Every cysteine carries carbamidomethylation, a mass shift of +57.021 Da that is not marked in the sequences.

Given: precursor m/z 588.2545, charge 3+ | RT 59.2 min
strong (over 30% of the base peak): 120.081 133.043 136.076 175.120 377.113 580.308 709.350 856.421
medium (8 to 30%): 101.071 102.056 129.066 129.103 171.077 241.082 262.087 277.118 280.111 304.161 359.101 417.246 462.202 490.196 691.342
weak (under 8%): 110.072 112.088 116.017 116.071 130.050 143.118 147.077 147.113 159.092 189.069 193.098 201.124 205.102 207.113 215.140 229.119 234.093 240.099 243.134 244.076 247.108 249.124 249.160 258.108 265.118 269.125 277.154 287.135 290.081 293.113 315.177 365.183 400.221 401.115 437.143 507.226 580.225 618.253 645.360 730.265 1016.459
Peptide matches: {"CTDLQECFEYLER": 0.99}
Monoisotopic mass: 1761.7338 Da | Explained intensity: 82% | Protein match: protein acetyllysine N-acetyltransferase (HMPREF9195_01390, A0AA87TGC2) | Protein positions: 233-245 | Observed mass: 1761.742 Da | Order not fixed by the main ion series: C1-T2
Matched peaks: 120.081 -> imm(F), 377.113 -> b3, 580.308 -> y4, 856.421 -> y6, 136.076 -> imm(Y), 709.350 -> y5, 133.043 -> a1, 175.120 -> y1, 102.056 -> imm(E), 490.196 -> b4, 417.246 -> y3, 262.087 -> b2, 359.101 -> b3-H2O, 304.161 -> y2, 691.342 -> y5-H2O, 277.118 -> int. FE, 101.071 -> imm(Q), 462.202 -> a4, 249.124 -> int. FE-CO, 244.076 -> b2-H2O, 215.140 -> int. LE-CO, 287.135 -> y2-NH3, 201.124 -> int. DL-CO, 243.134 -> int. LE, 249.160 -> int. YL-CO, 258.108 -> int. QE, 618.253 -> b5, 1016.459 -> y7, 400.221 -> y3-NH3, 293.113 -> int. EY, 265.118 -> int. EY-CO, 240.099 -> int. QE-H2O, 730.265 -> b6-NH3, 229.119 -> int. DL, 290.081 -> int. EC, 112.088 -> imm(R-NH3), 234.093 -> a2, 277.154 -> int. YL

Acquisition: Sample details: material: cell pellet. The enzyme used for digestion was trypsin. Spectra from Q Exactive.